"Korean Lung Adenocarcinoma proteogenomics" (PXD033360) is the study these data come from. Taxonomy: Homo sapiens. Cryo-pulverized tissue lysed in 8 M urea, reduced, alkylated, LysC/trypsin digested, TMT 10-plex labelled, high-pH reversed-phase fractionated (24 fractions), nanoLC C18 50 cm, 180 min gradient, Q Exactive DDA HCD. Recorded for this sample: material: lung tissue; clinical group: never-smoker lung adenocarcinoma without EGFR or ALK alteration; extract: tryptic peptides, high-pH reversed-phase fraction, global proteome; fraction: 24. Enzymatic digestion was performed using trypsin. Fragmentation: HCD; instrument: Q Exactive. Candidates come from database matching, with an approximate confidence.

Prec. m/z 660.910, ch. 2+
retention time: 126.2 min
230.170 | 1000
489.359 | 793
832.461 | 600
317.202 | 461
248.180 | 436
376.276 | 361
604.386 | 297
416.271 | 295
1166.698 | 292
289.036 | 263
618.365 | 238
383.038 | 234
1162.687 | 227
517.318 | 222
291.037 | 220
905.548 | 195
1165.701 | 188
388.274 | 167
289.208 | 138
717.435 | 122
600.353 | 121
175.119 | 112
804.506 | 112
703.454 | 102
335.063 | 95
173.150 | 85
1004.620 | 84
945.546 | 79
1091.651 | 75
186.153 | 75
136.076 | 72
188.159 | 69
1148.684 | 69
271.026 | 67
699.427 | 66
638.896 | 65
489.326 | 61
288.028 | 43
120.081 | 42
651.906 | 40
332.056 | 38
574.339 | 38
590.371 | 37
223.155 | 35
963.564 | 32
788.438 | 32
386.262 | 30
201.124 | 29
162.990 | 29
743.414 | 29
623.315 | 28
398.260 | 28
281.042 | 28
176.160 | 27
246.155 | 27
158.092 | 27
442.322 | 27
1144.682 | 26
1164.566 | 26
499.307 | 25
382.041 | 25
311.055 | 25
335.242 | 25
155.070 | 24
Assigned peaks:
201.12 VT internal
230.17 tag ion
289.21 a1
317.20 b1
376.28 y1
388.27 a2
398.26 b2-H2O
416.27 b2
489.33 a3
489.36 y2
499.31 b3-H2O
517.32 b3
590.37 a4
600.35 b4-H2O
604.39 y3
618.37 b4
651.91 precursor-H2O++
699.43 b5-H2O
703.45 y4
717.44 b5
804.51 y5
832.46 b6
905.55 y6
945.55 b7
1004.62 y7
Putative peptide: [TMT6plex]-SVTTVDLK[TMT6plex], probability 99%
Formula: C53[13C]8H107N11[15N]2O18 | Calculated monoisotopic mass: 1319.8066 Da | Share of listed intensity explained: 63% | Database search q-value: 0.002 | Source protein: Chloride intracellular channel protein 4 (CLIC4, Q9Y696) | Position in protein: 53-60 | Measured neutral mass: 1319.805 Da | Specificity: one end was not made by the enzyme | Residues the ladder does not order: none